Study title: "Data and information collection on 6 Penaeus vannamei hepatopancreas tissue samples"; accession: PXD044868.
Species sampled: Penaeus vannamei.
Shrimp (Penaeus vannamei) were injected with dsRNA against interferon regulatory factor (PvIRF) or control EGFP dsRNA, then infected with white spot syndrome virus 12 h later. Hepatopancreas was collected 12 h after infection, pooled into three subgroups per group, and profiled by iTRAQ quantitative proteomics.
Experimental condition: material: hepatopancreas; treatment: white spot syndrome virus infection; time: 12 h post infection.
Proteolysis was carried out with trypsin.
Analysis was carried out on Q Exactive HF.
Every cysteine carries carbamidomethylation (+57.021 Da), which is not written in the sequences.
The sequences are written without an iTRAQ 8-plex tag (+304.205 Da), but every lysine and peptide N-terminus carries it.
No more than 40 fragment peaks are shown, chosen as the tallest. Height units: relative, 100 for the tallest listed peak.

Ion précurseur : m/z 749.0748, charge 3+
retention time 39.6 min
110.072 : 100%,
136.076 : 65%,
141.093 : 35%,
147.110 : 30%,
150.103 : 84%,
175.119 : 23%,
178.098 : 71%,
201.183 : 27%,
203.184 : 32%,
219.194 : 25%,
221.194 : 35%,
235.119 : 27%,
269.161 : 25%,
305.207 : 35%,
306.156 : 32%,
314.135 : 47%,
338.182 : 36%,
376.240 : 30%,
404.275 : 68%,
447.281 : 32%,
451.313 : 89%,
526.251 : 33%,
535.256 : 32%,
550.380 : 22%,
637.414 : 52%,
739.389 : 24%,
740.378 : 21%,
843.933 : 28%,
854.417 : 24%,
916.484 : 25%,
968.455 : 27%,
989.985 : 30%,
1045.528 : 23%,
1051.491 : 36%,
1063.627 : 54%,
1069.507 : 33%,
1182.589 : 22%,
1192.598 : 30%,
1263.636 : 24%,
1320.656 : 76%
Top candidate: AAYEDNTLPTDISVK, probability 0.99
Elemental formula: C85[13C]14H161N23[15N]2O33; Calculated monoisotopic mass: 2244.2099 Da; Precursor error: -3.3 ppm; Cleavages seen: 9 of 14; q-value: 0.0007; Protein: Aminopeptidase (C7M84_014558, A0A423ST31); Position in protein: 537-551; Neutral mass: 2244.203 Da; Peptide ends: one end was not made by the enzyme
Peak assignments:
- imm(Y), 136.076
- PTD internal, 314.135
- b2, 447.281
- y1, 451.313
- y2, 550.380
- y3, 637.414
- b4, 739.389
- b5, 854.417
- b6, 968.455
- b7-18, 1051.491
- y7, 1063.627
- b7, 1069.507
- b8, 1182.589